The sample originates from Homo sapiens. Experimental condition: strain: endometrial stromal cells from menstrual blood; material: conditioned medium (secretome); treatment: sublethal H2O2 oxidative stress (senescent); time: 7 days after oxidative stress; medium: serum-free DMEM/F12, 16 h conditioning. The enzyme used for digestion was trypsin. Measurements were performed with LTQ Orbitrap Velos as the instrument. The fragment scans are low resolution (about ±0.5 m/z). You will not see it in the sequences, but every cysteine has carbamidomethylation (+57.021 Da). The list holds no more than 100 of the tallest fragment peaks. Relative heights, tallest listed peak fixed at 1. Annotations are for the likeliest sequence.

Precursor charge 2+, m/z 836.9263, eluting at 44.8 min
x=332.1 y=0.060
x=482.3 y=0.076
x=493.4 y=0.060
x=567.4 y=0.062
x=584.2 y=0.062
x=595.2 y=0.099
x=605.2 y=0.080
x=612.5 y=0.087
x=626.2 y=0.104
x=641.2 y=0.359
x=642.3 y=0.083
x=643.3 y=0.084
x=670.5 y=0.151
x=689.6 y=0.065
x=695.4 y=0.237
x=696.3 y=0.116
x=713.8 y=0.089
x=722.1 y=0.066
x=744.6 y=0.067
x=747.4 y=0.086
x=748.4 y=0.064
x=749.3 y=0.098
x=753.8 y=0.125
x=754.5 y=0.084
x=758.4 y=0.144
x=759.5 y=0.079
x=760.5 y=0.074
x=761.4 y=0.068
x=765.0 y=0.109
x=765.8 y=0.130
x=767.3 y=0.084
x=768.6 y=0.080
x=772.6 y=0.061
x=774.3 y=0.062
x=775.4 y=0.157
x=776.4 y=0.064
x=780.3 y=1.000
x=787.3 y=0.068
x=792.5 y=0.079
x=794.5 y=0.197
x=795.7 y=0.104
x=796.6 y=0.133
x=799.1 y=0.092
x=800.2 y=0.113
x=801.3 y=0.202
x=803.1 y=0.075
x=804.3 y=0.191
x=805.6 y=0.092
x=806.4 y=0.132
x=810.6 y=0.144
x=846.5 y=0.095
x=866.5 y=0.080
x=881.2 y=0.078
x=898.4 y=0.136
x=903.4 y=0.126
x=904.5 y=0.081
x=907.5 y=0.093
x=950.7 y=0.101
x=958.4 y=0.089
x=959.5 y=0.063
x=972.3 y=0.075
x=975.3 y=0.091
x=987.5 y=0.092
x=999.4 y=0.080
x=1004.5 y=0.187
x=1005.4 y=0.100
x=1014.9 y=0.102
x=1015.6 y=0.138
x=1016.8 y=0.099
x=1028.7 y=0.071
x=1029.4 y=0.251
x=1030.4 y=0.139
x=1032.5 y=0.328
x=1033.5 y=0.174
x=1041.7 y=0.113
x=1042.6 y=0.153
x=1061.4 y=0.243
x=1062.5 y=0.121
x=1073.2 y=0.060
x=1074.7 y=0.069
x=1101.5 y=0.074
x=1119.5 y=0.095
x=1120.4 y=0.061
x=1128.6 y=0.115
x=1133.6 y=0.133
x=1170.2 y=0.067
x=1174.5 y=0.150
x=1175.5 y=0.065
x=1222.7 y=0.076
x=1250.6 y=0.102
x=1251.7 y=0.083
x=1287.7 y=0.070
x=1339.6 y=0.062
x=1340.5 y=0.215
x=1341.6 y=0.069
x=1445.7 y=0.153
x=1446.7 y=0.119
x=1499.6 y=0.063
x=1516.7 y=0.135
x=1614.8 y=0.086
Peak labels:
m/z 641.2: y5
m/z 898.4: y8 +AGE
m/z 1061.4: y9 +Y
m/z 1174.5: y10 +L
m/z 1287.7: y11 +L
m/z 1445.7: y13 +SA
m/z 1516.7: y14 +A
m/z 612.5: b6
m/z 775.4: b7 +Y
m/z 846.5: b8 +A
m/z 903.4: b9 +G
m/z 1032.5: b10 +E
m/z 1119.5: b11 +S
m/z 1250.6: b12 +M
m/z 1499.6: y14-NH3
m/z 482.3: b5-NH3
m/z 758.4: b7-NH3
m/z 1101.5: b11-H2O
m/z 747.4: a7
m/z 1004.5: a10
m/z 1222.7: a12
m/z 642.3: y5 M+1
m/z 759.5: b7-NH3 M+1
m/z 776.4: b7 M+1
m/z 904.5: b9 M+1
m/z 1033.5: b10 M+1
m/z 1062.5: y9 M+1
m/z 1120.4: b11 M+1
m/z 1175.5: y10 M+1
m/z 1251.7: b12 M+1
m/z 1446.7: y13 M+1
Best hit: RASALLYAGESMFTR [0.99]
Precursor error: -1.3 ppm
Matched intensity: 33%
Bonds covered: 11 of 14
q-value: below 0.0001
From protein: Epididymis-specific alpha-mannosidase (MAN2B2, Q9Y2E5)
Protein positions: 374-388
Measured neutral mass: 1671.838 Da